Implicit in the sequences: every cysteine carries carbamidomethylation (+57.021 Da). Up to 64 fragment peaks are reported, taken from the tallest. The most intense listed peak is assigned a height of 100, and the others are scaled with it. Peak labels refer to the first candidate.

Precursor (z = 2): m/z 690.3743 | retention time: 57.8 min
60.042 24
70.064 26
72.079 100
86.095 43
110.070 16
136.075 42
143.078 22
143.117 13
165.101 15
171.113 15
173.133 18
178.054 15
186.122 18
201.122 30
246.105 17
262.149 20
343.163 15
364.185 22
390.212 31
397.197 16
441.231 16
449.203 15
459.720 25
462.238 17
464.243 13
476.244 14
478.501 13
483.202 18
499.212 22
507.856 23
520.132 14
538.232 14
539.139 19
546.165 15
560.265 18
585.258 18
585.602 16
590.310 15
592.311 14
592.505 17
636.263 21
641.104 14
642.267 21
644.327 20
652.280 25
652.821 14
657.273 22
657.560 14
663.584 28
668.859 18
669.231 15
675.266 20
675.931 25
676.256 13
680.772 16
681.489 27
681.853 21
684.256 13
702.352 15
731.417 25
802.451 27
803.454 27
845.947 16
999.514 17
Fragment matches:
262.15: y2
390.21: y4
731.42: y7
802.45: y8
590.31: y11²⁺
201.12: b2
364.19: b3
999.51: y10-NH3
560.27: b5-H2O
681.85: parent-NH3²⁺
449.20: internal YDVA
72.08: imm. V
86.10: imm. L/I
136.08: imm. Y
803.45: y8 M+1
Potential peptides:
1. SLYDVAK(+43.01)VAGASR 85%
Precursor mass error: +9.8 ppm | Cleavages seen: 6 of 12 | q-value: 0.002 | Observed mass: 1378.734 Da

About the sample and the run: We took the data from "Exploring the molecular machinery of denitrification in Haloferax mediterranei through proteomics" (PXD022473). This one is from Haloferax mediterranei ATCC 33500. Conditions of this sample: strain: R-4 (ATCC 33500); material: membrane fraction (detergent micelles); genotype: wild type; treatment: anaerobic with 50 mM nitrate (denitrifying); time: 6 days anaerobic incubation; medium: 20% salt water with 0.5% yeast extract; extract: Triton X-100 solubilised membrane proteins; method: reversed-phase peptide LC, positive ESI QTOF, Auto MS/MS. Digestion of the proteins employed trypsin. Peptide fragmentation: CID.